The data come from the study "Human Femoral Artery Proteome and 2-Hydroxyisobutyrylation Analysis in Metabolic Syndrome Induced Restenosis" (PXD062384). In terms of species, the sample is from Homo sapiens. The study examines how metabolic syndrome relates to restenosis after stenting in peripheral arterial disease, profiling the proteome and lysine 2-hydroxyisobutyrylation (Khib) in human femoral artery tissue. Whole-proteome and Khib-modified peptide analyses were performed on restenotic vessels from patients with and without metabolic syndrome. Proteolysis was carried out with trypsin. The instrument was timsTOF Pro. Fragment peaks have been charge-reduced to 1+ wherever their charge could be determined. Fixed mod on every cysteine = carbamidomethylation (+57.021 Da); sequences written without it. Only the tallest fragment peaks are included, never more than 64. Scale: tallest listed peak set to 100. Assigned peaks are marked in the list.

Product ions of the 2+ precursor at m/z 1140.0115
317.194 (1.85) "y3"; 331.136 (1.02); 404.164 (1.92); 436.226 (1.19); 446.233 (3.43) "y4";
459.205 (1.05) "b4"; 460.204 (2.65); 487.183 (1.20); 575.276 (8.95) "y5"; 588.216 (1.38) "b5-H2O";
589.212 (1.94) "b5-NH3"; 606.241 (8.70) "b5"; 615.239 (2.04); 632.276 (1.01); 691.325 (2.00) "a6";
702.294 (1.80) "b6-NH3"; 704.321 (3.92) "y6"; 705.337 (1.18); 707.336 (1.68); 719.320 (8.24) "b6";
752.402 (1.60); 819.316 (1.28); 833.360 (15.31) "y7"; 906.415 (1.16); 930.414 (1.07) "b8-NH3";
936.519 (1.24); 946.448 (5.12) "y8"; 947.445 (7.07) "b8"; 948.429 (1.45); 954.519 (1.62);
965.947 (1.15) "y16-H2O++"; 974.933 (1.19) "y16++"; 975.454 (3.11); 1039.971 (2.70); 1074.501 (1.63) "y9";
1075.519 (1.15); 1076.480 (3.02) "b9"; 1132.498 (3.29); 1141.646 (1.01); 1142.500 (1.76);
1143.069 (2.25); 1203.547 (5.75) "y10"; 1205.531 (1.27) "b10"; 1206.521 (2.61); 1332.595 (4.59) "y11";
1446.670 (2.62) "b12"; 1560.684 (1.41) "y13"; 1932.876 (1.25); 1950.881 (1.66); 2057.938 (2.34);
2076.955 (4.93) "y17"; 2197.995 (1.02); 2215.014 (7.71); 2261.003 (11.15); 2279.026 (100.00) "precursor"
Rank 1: MAQQM[Oxidation]LDLEEQLEEEEAAR
ID confidence: fairly confident, 95%
Alternative assignments: nothing close
Mods: oxidation on M5
Backbone bonds with an ion: 14 of 18
Protein match: Myosin-11 (MYH11, P35749)
Taxon: Homo sapiens
Precursor neutral mass: 2278.008 Da